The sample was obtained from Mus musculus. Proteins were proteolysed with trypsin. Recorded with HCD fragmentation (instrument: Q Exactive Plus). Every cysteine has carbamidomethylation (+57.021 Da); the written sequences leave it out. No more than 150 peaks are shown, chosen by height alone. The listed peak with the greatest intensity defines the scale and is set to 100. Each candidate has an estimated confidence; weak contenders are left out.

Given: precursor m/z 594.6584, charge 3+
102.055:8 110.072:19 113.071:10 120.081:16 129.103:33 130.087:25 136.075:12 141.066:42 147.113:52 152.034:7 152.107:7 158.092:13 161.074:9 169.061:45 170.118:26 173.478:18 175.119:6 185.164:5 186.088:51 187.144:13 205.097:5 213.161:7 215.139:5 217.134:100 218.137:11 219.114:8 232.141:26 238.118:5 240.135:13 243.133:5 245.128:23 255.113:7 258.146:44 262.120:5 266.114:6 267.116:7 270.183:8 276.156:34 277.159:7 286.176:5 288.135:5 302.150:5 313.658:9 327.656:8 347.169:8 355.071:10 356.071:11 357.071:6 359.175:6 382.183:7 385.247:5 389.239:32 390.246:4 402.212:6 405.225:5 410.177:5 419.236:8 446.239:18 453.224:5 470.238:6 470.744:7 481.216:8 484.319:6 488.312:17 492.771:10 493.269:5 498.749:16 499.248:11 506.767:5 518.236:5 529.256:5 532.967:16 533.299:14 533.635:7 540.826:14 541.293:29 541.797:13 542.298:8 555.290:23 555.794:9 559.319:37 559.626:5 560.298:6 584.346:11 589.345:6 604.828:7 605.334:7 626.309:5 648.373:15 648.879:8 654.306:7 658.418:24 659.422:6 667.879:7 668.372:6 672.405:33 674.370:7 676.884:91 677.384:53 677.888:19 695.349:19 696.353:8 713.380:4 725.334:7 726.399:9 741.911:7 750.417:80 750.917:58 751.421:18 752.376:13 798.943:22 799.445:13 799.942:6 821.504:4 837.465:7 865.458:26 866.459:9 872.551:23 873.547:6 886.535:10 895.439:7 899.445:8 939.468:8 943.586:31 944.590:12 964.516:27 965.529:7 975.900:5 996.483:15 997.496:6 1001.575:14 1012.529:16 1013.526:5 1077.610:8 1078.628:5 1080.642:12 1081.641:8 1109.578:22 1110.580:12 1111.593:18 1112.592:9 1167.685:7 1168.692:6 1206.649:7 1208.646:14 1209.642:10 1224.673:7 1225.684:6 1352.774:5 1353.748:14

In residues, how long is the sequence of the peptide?
Residues: 17.

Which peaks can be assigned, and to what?
y1 +K at 147.113 | y2 +E at 276.156 | y3 +L at 389.239 | y4 +V at 488.312 | y6 +GI at 658.418 | y7 +K(+86.04) at 872.551 | y8 +A at 943.586 | y9 +H at 1080.642 | y9++ at 540.826 | y10 +S at 1167.685 | y10++ at 584.346 | y12++ +GA at 648.373 | y13 +G at 1352.774 | y13++ at 676.884 | y14++ +F at 750.417 | y15++ +P at 798.943 | y15+++ at 532.967 | b2 +AN at 186.088 | y1-H2O at 129.103 | y1-NH3 at 130.087 | y2-H2O at 258.146 | y13-H2O++ at 667.879 | y13-NH3++ at 668.372 | y14-NH3++ at 741.911 | b2-NH3 at 169.061 | b3-NH3 at 266.114 | a2 at 158.092 | internal IV-CO at 185.164 | internal FG at 205.097 | internal IV at 213.161 | internal LE-CO at 215.139 | internal PF-CO at 217.134 | internal LE at 243.133 | internal PF at 245.128 | internal FGG at 262.120 | internal GIV at 270.183 | internal AK(+86.04) at 286.176 | internal PFG at 302.150 | internal NPF at 359.175 | internal K(+86.04)GI at 385.247 | imm(E) at 102.055 | imm(H) at 110.072 | imm(F) at 120.081 | internal PF-CO iso1 at 218.137 | y2 iso1 at 277.159 | y3 iso1 at 390.246 | y15+++ iso1 at 533.299 | y15+++ iso2 at 533.635 | y12++ iso1 at 648.879 | y6 iso1 at 659.422 | y13++ iso1 at 677.384 | y13++ iso2 at 677.888 | y14++ iso1 at 750.917 | y14++ iso2 at 751.421 | y15++ iso1 at 799.445 | y15++ iso2 at 799.942 | y8 iso1 at 944.590 | y9 iso1 at 1081.641 | y10 iso1 at 1168.692

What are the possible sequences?
ANPFGGASHAK(+86.04)GIVLEK
Posterior probability: 90%